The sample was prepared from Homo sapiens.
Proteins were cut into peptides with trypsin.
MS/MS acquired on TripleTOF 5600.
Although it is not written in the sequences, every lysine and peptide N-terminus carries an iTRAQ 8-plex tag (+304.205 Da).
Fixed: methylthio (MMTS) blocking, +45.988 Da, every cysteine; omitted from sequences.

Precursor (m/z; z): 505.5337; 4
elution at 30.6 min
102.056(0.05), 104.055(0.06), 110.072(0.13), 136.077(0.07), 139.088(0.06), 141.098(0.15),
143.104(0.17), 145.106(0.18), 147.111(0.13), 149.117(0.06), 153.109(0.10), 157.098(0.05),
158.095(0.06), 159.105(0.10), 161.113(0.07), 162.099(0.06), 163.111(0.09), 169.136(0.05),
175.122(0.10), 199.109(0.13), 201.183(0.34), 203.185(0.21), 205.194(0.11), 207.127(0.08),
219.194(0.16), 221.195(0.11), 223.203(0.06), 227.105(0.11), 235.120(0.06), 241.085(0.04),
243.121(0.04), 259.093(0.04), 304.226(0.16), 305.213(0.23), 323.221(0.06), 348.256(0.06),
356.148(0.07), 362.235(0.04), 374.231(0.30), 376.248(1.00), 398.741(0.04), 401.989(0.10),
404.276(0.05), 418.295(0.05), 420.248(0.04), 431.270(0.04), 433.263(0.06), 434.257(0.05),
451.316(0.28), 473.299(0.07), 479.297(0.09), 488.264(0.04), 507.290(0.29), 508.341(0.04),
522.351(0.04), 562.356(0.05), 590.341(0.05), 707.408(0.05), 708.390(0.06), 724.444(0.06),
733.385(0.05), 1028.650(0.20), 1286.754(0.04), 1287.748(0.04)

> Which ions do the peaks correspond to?
451.316 is y1 +K; 522.351 is y2 +A; 1028.650 is y7; 708.390 is y10++ +EEE; 376.248 is b1 +A; 507.290 is b2 +M; 733.385 is b4 +PE; 348.256 is a1; 479.297 is a2; 104.055 is immonium M; 305.213 is whole tag

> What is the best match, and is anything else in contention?
#1 AMPEEEPVRGPAK (0.99)

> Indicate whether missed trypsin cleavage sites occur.
Count: 1. Location: after R9.

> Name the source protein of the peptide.
Probable ATP-dependent RNA helicase DDX27 (DDX27, Q96GQ7), residues 695 to 707.